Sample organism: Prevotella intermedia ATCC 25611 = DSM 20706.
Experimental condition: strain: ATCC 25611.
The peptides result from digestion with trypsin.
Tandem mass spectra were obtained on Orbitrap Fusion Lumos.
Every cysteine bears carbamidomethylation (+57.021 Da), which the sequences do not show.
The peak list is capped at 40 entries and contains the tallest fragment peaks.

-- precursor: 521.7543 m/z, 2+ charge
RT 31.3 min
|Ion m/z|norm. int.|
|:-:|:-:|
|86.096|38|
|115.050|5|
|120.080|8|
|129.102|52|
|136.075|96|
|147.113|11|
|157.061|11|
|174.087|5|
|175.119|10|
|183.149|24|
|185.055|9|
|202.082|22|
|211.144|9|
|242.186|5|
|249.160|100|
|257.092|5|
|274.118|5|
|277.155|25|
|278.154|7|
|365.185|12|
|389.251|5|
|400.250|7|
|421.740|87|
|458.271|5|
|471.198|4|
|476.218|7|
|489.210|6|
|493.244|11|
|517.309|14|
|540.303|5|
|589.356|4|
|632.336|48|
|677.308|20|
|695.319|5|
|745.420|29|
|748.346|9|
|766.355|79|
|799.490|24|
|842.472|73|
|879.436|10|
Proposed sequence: YIAW(+15.99)QSMK [90%]
Modified residues: oxidation on W4; Theoretical neutral mass: 1041.4954 Da; Precursor error: -1.3 ppm; Share of listed intensity explained: 54%; Bond coverage: 7 of 7; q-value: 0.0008; Neutral mass: 1041.494 Da; Order taken from the database: none
Matched peaks: {"Imm-L/I": 86.10, "y(1)-H2O": 129.10, "Imm-Y": 136.08, "y(1)": 147.11, "a(2)": 249.16, "int AW(+15.99)": 274.12, "b(2)": 277.16, "y(2)": 278.15, "y(3)": 365.19, "y(4)-NH3": 476.22, "int AW(+15.99)QS": 489.21, "y(4)": 493.24, "y(5)-H2O": 677.31, "y(5)": 695.32, "y(6)-H2O": 748.35, "y(6)": 766.36, "y(7)": 879.44}